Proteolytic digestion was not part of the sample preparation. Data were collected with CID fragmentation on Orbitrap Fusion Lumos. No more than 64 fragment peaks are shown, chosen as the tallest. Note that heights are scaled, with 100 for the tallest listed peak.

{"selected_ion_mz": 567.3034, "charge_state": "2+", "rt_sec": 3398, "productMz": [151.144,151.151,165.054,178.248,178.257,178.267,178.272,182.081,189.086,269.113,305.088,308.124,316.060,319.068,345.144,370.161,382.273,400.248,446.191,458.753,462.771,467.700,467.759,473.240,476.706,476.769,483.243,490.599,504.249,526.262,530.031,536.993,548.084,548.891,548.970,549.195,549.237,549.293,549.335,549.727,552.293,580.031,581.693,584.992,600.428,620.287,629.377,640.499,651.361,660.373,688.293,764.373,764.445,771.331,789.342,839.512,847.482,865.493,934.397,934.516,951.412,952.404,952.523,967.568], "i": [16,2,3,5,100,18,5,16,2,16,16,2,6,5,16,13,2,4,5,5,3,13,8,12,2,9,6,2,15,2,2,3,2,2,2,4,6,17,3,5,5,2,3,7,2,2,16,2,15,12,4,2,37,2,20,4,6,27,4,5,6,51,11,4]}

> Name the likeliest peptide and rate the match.
1. APFHVVITSY (99%)

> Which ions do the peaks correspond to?
182.081: y1 | 269.113: y2 | 370.161: y3 | 467.759: b9-H2O++ | 476.769: b9++ | 483.243: y4 | 552.293: b5 | 651.361: b6 | 764.445: b7 | 847.482: b8-H2O | 865.493: b8 | 934.516: b9-H2O | 952.523: b9

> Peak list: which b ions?
b5, b6, b7, b8 and b9.

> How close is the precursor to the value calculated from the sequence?
The error is +0.5 ppm, given a calculated m/z of 567.3031.

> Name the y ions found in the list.
y1, y2, y3 and y4.

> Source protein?
Chromatin-remodeling ATPase INO80 (INO80, Q9ULG1), residues 622 to 631.